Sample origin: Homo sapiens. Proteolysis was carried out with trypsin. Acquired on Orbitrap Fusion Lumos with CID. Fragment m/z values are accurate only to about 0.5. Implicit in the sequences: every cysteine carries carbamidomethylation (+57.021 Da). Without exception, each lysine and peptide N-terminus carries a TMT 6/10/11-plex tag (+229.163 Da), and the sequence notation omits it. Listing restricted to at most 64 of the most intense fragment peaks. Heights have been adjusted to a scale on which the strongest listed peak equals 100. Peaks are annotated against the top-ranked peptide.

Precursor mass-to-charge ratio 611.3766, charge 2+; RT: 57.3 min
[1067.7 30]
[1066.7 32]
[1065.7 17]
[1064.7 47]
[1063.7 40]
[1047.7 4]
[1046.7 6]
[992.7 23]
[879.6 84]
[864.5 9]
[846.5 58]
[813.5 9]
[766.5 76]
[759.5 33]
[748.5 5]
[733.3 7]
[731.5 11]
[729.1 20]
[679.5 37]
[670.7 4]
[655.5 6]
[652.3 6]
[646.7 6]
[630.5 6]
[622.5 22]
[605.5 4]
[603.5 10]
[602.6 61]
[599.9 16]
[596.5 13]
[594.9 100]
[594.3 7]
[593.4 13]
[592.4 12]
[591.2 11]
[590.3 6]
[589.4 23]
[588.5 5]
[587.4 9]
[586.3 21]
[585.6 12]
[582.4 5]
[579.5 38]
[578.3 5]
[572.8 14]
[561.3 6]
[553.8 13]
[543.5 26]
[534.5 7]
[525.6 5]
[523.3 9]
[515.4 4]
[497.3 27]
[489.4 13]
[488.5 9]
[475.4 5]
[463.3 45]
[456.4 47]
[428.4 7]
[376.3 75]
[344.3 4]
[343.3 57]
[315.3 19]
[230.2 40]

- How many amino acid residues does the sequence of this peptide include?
  It has 7 residues.

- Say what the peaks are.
  y_1 +K (376.3), y_2 +S (463.3), y_3 +E (592.4), y_4 +S (679.5), y_5 +S (766.5), y_6 +L (879.6), b_1 +L (343.3), b_2 +L (456.4), b_3 +S (543.5), b_4 +S (630.5), b_5 +E (759.5), b_6 +S (846.5), y_5-H2O (748.5), a_1 (315.3), a_2 (428.4), a_3 (515.4), a_5 (731.5), parent-H2O++ (602.6)

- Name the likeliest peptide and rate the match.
  1. LLSSESK (confidence 0.99)